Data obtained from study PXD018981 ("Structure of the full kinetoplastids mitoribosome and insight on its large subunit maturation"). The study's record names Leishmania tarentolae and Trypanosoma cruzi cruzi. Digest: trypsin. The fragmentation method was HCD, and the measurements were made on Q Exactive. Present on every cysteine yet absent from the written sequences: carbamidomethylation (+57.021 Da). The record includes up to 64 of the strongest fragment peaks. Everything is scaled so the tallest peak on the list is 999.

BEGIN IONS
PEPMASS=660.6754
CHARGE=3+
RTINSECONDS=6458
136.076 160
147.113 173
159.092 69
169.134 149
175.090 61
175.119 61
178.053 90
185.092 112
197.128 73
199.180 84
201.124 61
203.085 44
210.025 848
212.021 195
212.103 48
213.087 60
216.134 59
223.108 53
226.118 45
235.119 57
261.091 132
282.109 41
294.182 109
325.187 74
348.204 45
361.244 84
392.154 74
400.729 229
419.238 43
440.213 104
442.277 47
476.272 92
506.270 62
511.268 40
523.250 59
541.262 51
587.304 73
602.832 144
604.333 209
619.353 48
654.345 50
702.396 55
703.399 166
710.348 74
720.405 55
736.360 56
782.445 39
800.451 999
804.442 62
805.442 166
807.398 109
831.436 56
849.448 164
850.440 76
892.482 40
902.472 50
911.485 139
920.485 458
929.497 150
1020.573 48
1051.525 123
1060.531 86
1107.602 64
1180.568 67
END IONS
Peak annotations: y1 at 147.113; y3 at 361.244; y4 at 476.272; y5 at 604.333; y6 at 703.399; y7 at 800.451; y7^2 at 400.729; y8 at 929.497; y9 at 1060.531; b3 at 348.204; b4 at 419.238; b5 at 506.270; b6 at 619.353; b7 at 720.405; b8 at 849.448; b9 at 920.485; b10 at 1051.525; b11 at 1180.568; y5-17 at 587.304; y7-18 at 782.445; y8-18 at 911.485; b7-18 at 702.396; b8-18 at 831.436; b9-18 at 902.472; PV-28 internal at 169.134; AM-28 internal at 175.090; PV internal at 197.128; SL internal at 201.124; AM internal at 203.085; PH internal at 235.119; ME internal at 261.091; PVQ internal at 325.187; PVQD internal at 440.213; PVQDT internal at 541.262; PVQDTL internal at 654.345
Candidate peptides: {"LPHASLTEAMEPVQDTLK": "99%"}
Modified residues: none; Calculated mass: 1979.0034 Da; Matched intensity: 59%; Species: Leishmania tarentolae; Order not fixed by the main ion series: L1-H3, T16-L17